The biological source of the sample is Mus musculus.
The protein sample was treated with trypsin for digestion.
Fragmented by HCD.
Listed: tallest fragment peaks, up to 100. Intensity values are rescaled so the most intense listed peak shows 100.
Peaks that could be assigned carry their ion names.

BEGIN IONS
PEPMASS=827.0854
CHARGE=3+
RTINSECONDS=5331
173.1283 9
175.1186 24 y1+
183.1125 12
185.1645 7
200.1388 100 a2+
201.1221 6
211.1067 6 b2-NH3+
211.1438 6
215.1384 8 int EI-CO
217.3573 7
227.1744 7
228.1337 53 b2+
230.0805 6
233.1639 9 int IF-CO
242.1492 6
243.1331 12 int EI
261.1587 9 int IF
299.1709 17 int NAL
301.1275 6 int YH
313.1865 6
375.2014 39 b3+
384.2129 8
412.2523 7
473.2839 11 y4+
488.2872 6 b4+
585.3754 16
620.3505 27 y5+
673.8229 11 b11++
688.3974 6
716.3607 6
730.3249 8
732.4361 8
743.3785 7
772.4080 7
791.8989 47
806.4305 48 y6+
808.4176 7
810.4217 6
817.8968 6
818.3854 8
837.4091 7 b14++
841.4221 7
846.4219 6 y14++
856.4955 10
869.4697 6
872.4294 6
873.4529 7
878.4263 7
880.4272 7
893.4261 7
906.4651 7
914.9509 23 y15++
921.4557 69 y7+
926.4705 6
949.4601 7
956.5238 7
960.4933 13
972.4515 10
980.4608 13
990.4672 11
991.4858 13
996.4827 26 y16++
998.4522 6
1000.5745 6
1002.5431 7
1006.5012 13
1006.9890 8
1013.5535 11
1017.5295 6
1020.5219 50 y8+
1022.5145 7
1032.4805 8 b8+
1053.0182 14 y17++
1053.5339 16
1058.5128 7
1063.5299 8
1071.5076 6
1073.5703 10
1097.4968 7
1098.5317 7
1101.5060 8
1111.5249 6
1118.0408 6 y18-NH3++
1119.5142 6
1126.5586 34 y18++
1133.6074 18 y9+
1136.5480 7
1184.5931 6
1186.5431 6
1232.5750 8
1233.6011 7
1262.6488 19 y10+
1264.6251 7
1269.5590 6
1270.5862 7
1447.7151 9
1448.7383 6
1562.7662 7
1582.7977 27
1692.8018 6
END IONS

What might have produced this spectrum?
NIFIYHEDGKEIVDWFNALR - confident, 99%

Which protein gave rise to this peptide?
ArfGAP with dual PH domains 1 (Adap1, E9PY16), residues 207 to 226.

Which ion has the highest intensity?
m/z 200.1388 is assigned as a2+, that is, the first 2 residues (NI), charge 1+, minus CO.